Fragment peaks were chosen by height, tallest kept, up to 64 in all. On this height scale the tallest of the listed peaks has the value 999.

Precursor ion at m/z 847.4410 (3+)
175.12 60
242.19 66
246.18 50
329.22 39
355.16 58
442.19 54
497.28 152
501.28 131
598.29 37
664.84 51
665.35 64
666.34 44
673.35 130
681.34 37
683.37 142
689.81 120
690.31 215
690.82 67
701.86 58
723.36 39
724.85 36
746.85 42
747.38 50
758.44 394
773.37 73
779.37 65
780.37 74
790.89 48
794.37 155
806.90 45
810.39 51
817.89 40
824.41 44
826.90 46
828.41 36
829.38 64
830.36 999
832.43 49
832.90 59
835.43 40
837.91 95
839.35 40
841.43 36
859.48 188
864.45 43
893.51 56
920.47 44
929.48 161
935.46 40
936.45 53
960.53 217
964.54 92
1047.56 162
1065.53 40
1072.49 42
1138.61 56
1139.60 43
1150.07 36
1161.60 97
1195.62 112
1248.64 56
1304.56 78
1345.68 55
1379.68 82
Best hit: LKSPEQPLASSGPSNSTTPNTTVVK (prob. 99%)
Modified residues: none
Chemical formula: C108H182N30O40
Calculated monoisotopic mass: 2539.3130 Da
Precursor error: -4.6 ppm
Share of listed intensity explained: 47%
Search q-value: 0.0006
Measured neutral mass: 2539.301 Da
Residues whose order the peaks leave open: L1-K2, P4-Q6, P7-L8, P19-V23, V24-K25
Fragment annotation: [(242.19, "b2"), (246.18, "y2"), (329.22, "b3"), (355.16, "int. PEQ"), (442.19, "int. SPEQ"), (664.84, "y13-NH3++"), (665.35, "b6-H2O"), (666.34, "b6-NH3"), (673.35, "y13++"), (683.37, "b6"), (701.86, "y14++"), (747.38, "b15++"), (758.44, "y7"), (780.37, "y16-NH3++"), (790.89, "b16++"), (824.41, "y17++"), (832.90, "b17-NH3++"), (841.43, "b17++"), (859.48, "y8"), (893.51, "b8"), (920.47, "y19-H2O++"), (929.48, "y19++"), (960.53, "y9"), (964.54, "b9"), (1047.56, "y10"), (1138.61, "b11"), (1150.07, "y23++"), (1161.60, "y11"), (1195.62, "b12"), (1248.64, "y12"), (1345.68, "y13")]

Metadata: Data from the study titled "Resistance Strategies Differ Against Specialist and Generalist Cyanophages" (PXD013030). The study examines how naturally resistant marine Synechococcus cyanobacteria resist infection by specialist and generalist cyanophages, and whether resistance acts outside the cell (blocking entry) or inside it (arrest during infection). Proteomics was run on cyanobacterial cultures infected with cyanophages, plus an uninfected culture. Conditions of this sample: organism: Synechococcus; treatment: cyanophage infection. Digestion protease: trypsin. Instrument: Q Exactive; fragmentation: HCD.